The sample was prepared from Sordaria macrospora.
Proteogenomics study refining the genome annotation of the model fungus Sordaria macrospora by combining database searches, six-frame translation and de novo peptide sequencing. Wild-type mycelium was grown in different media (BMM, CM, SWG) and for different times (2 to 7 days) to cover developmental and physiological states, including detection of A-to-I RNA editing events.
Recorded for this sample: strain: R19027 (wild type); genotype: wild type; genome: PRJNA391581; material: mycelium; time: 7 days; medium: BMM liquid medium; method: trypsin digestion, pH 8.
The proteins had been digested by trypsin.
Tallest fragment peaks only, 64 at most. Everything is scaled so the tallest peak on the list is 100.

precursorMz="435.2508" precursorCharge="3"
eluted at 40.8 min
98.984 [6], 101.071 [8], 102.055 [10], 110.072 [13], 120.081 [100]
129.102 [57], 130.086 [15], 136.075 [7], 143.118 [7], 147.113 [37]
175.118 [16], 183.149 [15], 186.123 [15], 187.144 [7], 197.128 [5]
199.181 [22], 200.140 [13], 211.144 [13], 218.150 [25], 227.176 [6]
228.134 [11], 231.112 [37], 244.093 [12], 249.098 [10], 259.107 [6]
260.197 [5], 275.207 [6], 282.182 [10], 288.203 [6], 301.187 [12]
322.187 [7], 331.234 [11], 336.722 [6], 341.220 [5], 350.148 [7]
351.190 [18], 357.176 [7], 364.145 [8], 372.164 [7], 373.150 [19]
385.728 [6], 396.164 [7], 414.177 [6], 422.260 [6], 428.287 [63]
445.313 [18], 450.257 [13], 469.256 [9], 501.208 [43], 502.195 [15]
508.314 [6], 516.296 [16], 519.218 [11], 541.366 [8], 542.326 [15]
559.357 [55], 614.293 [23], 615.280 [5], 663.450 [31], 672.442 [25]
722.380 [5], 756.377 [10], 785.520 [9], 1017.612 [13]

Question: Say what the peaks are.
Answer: 101.07 = a1, 102.06 = immonium E, 120.08 = immonium F, 129.10 = y1-H2O, 130.09 = y1-NH3, 147.11 = y1, 186.12 = int GK, 199.18 = int LI-CO, 200.14 = int IN-CO, 227.18 = int LI, 228.13 = int IN, 244.09 = int NE, 259.11 = b2-NH3, 275.21 = y2, 336.72 = y6²⁺, 341.22 = int LIN, 357.18 = int NEL, 372.16 = b3-H2O, 373.15 = b3-NH3, 428.29 = y4-NH3, 445.31 = y4, 501.21 = b4-H2O, 502.20 = b4-NH3, 519.22 = b4, 542.33 = y5-NH3, 559.36 = y5, 614.29 = b5-H2O, 615.28 = b5-NH3, 672.44 = y6, 785.52 = y7

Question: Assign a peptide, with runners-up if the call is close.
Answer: QFNELINLGKK
Estimated confidence: firm, 99%

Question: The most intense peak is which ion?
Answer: m/z 120.081 corresponds to immonium F, i.e. the immonium ion of phenylalanine.

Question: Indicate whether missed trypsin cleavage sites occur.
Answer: The peptide has 1, after K10.